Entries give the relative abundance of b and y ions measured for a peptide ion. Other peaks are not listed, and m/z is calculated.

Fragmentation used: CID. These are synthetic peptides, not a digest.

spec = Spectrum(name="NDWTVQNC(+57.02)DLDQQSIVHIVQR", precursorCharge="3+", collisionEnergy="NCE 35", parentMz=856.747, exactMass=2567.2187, peaks={258.169: (4, "y4^2+"), 303.178: (14, "y2"), 326.698: (18, "y5^2+"), 376.232: (35, "y6^2+"), 402.246: (33, "y3"), 416.156: (142, "b3"), 476.290: (11, "y8^2+"), 515.330: (38, "y4"), 517.204: (61, "b4"), 540.320: (17, "y9^2+"), 604.349: (85, "y10^2+"), 616.273: (97, "b5"), 652.389: (62, "y5"), 661.862: (71, "y11^2+"), 718.404: (75, "y12^2+"), 744.331: (64, "b6"), 751.457: (61, "y6"), 775.918: (105, "y13^2+"), 864.541: (15, "y7"), 912.955: (440, "y15^2+"), 951.573: (40, "y8"), 976.984: (824, "y16^2+"), 1018.405: (70, "b8"), 1026.518: (649, "y17^2+"), 1077.042: (999, "y18^2+"), 1079.632: (25, "y9"), 1133.432: (30, "b9"), 1133.531: (30, "b19^2+"), 1170.082: (256, "y19^2+"), 1197.561: (43, "b20^2+"), 1207.691: (27, "y10"), 1246.516: (19, "b10"), 1322.718: (11, "y11"), 1361.543: (13, "b11"), 1435.802: (17, "y12"), 1489.601: (3, "b12"), 1916.844: (3, "b16")})

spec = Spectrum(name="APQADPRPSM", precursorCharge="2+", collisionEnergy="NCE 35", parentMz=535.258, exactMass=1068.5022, peaks={169.097: (19, "b2"), 237.090: (19, "y2"), 294.152: (38, "y5^2+"), 297.156: (42, "b3"), 334.143: (52, "y3"), 368.193: (50, "b4"), 387.184: (3, "y7^2+"), 417.217: (5, "b8^2+"), 451.213: (144, "y8^2+"), 460.733: (43, "b9^2+"), 483.220: (678, "b5"), 490.244: (23, "y4"), 499.740: (288, "y9^2+"), 580.273: (2, "b6"), 587.297: (999, "y5"), 702.324: (68, "y6"), 736.374: (42, "b7"), 773.361: (96, "y7"), 833.426: (8, "b8"), 901.420: (75, "y8"), 920.458: (6, "b9"), 998.472: (1, "y9")})

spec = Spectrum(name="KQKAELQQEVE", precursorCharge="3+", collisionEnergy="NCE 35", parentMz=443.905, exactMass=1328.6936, peaks={129.084: (13, "b2^2+"), 148.060: (704, "y1"), 193.132: (1, "b3^2+"), 247.129: (136, "y2"), 257.161: (17, "b2"), 293.171: (8, "b5^2+"), 349.713: (10, "b6^2+"), 376.171: (35, "y3"), 456.293: (12, "b4"), 477.772: (135, "b8^2+"), 504.230: (43, "y4"), 537.277: (22, "y9^2+"), 542.293: (999, "b9^2+"), 585.336: (17, "b5"), 601.307: (54, "y10^2+"), 632.289: (4, "y5"), 698.420: (7, "b6"), 745.373: (1, "y6"), 826.478: (4, "b7"), 874.415: (1, "y7"), 945.452: (1, "y8"), 1083.579: (1, "b9")})

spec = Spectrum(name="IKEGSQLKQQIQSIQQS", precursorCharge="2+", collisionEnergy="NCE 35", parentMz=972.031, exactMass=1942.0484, peaks={362.167: (68, "y3"), 371.229: (35, "b3"), 428.250: (9, "b4"), 475.251: (24, "y4"), 515.282: (32, "b5"), 562.283: (53, "y5"), 594.323: (7, "y10^2+"), 627.364: (24, "b11^2+"), 643.341: (82, "b6"), 650.865: (3, "y11^2+"), 690.342: (119, "y6"), 691.394: (59, "b12^2+"), 714.894: (2, "y12^2+"), 734.910: (55, "b13^2+"), 756.425: (210, "b7"), 758.410: (5, "y13^2+"), 791.452: (233, "b14^2+"), 803.426: (71, "y7"), 851.442: (27, "y15^2+"), 855.481: (589, "b15^2+"), 884.520: (311, "b8"), 915.489: (56, "y16^2+"), 919.510: (999, "b16^2+"), 931.484: (54, "y8"), 1012.579: (142, "b9"), 1059.543: (85, "y9"), 1140.637: (237, "b10"), 1187.638: (182, "y10"), 1253.721: (481, "b11"), 1300.722: (100, "y11"), 1381.780: (401, "b12"), 1428.781: (22, "y12"), 1468.812: (124, "b13"), 1515.812: (18, "y13"), 1572.834: (61, "y14"), 1581.896: (504, "b14"), 1701.877: (40, "y15"), 1709.954: (37, "b15")})

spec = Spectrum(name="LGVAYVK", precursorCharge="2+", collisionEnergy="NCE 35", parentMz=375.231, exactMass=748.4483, peaks={147.113: (52, "y1"), 171.113: (351, "b2"), 246.181: (42, "y2"), 270.181: (160, "b3"), 290.179: (134, "y5^2+"), 318.689: (3, "y6^2+"), 341.218: (57, "b4"), 409.245: (177, "y3"), 480.282: (728, "y4"), 504.282: (42, "b5"), 579.350: (913, "y5"), 603.350: (57, "b6"), 636.372: (999, "y6")})

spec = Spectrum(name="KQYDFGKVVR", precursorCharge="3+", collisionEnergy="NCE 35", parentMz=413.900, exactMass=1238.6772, peaks={129.084: (1, "b2^2+"), 137.597: (1, "y2^2+"), 175.119: (1, "y1"), 210.616: (2, "b3^2+"), 279.690: (10, "y5^2+"), 341.663: (2, "b5^2+"), 353.224: (704, "y6^2+"), 370.174: (4, "b6^2+"), 373.256: (510, "y3"), 410.737: (2, "y7^2+"), 420.224: (12, "b3"), 434.222: (9, "b7^2+"), 501.351: (159, "y4"), 535.251: (639, "b4"), 556.298: (999, "y9^2+"), 558.372: (214, "y5"), 682.320: (25, "b5"), 705.441: (52, "y6"), 739.341: (50, "b6"), 820.468: (48, "y7"), 867.436: (11, "b7"), 966.504: (1, "b8"), 983.531: (3, "y8")})

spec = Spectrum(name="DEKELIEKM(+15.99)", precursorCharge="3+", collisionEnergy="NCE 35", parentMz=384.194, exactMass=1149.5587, peaks={166.053: (138, "y1"), 187.090: (19, "b3^2+"), 212.099: (20, "y3^2+"), 245.077: (105, "b2"), 268.641: (288, "y4^2+"), 294.148: (288, "y2"), 308.153: (117, "b5^2+"), 325.183: (105, "y5^2+"), 364.695: (274, "b6^2+"), 389.704: (14, "y6^2+"), 423.191: (999, "y3"), 429.216: (48, "b7^2+"), 453.752: (648, "y7^2+"), 493.264: (188, "b8^2+"), 502.214: (350, "b4"), 536.275: (246, "y4"), 615.298: (495, "b5"), 649.359: (11, "y5"), 728.383: (20, "b6"), 778.401: (2, "y6"), 857.425: (5, "b7")})

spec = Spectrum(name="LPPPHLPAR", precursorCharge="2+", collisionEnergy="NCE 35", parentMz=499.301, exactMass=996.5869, peaks={175.119: (47, "y1"), 211.144: (332, "b2"), 246.156: (14, "y2"), 271.658: (12, "b5^2+"), 297.180: (6, "y5^2+"), 308.197: (20, "b3"), 328.200: (24, "b6^2+"), 343.209: (23, "y3"), 376.726: (19, "b7^2+"), 394.232: (20, "y7^2+"), 405.250: (17, "b4"), 412.245: (57, "b8^2+"), 442.759: (300, "y8^2+"), 456.293: (57, "y4"), 542.309: (12, "b5"), 593.352: (3, "y5"), 655.393: (5, "b6"), 690.405: (1, "y6"), 752.445: (10, "b7"), 787.457: (999, "y7"), 823.482: (12, "b8"), 884.510: (107, "y8")})

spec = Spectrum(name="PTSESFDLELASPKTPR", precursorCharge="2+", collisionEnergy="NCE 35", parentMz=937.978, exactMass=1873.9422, peaks={272.172: (43, "y2"), 286.140: (16, "b3"), 373.219: (100, "y3"), 415.182: (78, "b4"), 435.264: (1, "y8^2+"), 501.314: (44, "y4"), 502.214: (73, "b5"), 556.327: (28, "y10^2+"), 598.367: (979, "y5"), 649.283: (66, "b6"), 685.399: (999, "y6"), 687.375: (61, "y12^2+"), 730.891: (75, "y13^2+"), 756.436: (785, "y7"), 764.310: (441, "b7"), 795.412: (62, "y14^2+"), 802.396: (23, "b15^2+"), 838.928: (322, "y15^2+"), 850.923: (24, "b16^2+"), 869.520: (693, "y8"), 877.394: (126, "b8"), 889.452: (125, "y16^2+"), 998.563: (520, "y9"), 1006.436: (176, "b9"), 1111.647: (758, "y10"), 1119.520: (167, "b10"), 1190.558: (204, "b11"), 1226.674: (348, "y11"), 1277.590: (176, "b12"), 1373.742: (184, "y12"), 1374.642: (132, "b13"), 1460.774: (192, "y13"), 1502.737: (66, "b14"), 1589.817: (35, "y14"), 1603.785: (98, "b15"), 1676.849: (40, "y15"), 1700.838: (19, "b16"), 1777.897: (6, "y16")})

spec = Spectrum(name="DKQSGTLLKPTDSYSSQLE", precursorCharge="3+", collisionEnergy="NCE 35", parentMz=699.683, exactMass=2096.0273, peaks={230.114: (2, "b4^2+"), 244.129: (4, "b2"), 261.145: (62, "y2"), 309.148: (2, "b6^2+"), 372.188: (6, "b3"), 389.203: (9, "y3"), 422.232: (9, "b8^2+"), 459.220: (16, "b4"), 476.235: (15, "y4"), 486.280: (68, "b9^2+"), 516.241: (6, "b5"), 563.267: (28, "y5"), 585.330: (29, "b11^2+"), 617.289: (44, "b6"), 627.796: (40, "y11^2+"), 642.843: (47, "b12^2+"), 684.338: (25, "y12^2+"), 686.359: (20, "b13^2+"), 726.330: (11, "y6"), 730.373: (14, "b7"), 740.880: (8, "y13^2+"), 767.891: (101, "b14^2+"), 791.404: (4, "y14^2+"), 811.407: (112, "b15^2+"), 813.362: (20, "y7"), 819.915: (31, "y15^2+"), 843.457: (72, "b8"), 854.923: (51, "b16^2+"), 863.431: (16, "y16^2+"), 918.952: (999, "b17^2+"), 927.460: (27, "y17^2+"), 928.389: (8, "y8"), 971.552: (10, "b9"), 975.494: (959, "b18^2+"), 991.507: (4, "y18^2+"), 1029.437: (2, "y9"), 1068.605: (2, "b10"), 1126.490: (58, "y10"), 1169.652: (1, "b11"), 1254.585: (9, "y11"), 1284.679: (2, "b12"), 1367.669: (1, "y12"), 1371.711: (1, "b13"), 1534.775: (1, "b14"), 1581.801: (1, "y14"), 1638.822: (1, "y15")})

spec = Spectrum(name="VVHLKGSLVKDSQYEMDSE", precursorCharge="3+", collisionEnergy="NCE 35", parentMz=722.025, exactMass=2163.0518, peaks={225.147: (1, "b4^2+"), 235.092: (54, "y2"), 289.195: (1, "b5^2+"), 336.203: (21, "b3"), 350.119: (29, "y3"), 361.221: (2, "b7^2+"), 417.763: (10, "b8^2+"), 449.287: (15, "b4"), 467.298: (31, "b9^2+"), 481.160: (61, "y4"), 531.345: (65, "b10^2+"), 577.382: (21, "b5"), 588.859: (55, "b11^2+"), 610.202: (46, "y5"), 616.243: (10, "y10^2+"), 632.375: (35, "b12^2+"), 634.404: (25, "b6"), 665.777: (13, "y11^2+"), 696.404: (125, "b13^2+"), 721.436: (1, "b7"), 765.835: (2, "y13^2+"), 773.266: (81, "y6"), 777.936: (327, "b14^2+"), 794.346: (11, "y14^2+"), 834.520: (40, "b8"), 842.457: (683, "b15^2+"), 858.393: (24, "y15^2+"), 901.324: (16, "y7"), 907.977: (680, "b16^2+"), 914.935: (43, "y16^2+"), 933.588: (67, "b9"), 965.491: (999, "b17^2+"), 983.465: (126, "y17^2+"), 988.356: (16, "y8"), 1009.007: (634, "b18^2+"), 1061.683: (5, "b10"), 1103.383: (16, "y9"), 1176.710: (4, "b11"), 1231.478: (13, "y10"), 1263.742: (1, "b12"), 1330.547: (3, "y11"), 1391.801: (1, "b13"), 1530.663: (1, "y13")})

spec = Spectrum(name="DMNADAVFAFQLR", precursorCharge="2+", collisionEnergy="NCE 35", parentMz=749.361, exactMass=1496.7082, peaks={247.075: (32, "b2"), 288.203: (158, "y2"), 361.118: (27, "b3"), 391.221: (83, "y6^2+"), 416.262: (241, "y3"), 432.155: (124, "b4"), 476.274: (66, "y8^2+"), 547.182: (207, "b5"), 563.330: (495, "y4"), 569.306: (180, "y10^2+"), 618.219: (703, "b6"), 626.328: (151, "y11^2+"), 634.367: (699, "y5"), 691.848: (226, "y12^2+"), 717.287: (948, "b7"), 781.436: (999, "y6"), 864.356: (193, "b8"), 880.504: (489, "y7"), 935.393: (390, "b9"), 951.541: (210, "y8"), 1066.568: (277, "y9"), 1082.461: (245, "b10"), 1137.605: (93, "y10"), 1210.520: (128, "b11"), 1251.648: (34, "y11"), 1323.604: (230, "b12")})